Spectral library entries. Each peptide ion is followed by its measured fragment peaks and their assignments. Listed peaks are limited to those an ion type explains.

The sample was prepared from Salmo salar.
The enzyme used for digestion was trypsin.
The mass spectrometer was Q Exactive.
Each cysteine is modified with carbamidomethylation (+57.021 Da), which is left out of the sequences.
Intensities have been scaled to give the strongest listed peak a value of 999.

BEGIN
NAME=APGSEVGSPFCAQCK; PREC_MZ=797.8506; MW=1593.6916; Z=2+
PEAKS
242.114 [303] = internal PGS
307.142 [966] = y_2
371.155 [462] = internal PGSE
442.191 [225] = b_5
506.236 [290] = y_4
604.251 [72] = internal PFCAQ
666.267 [251] = y_5
762.331 [229] = y_14++
910.385 [999] = y_7
997.427 [234] = y_8
998.432 [240] = y_8 13C
1054.442 [901] = y_9
1153.519 [326] = y_10
1282.544 [59] = y_11
1426.604 [214] = y_13
END
Posterior probability: 99%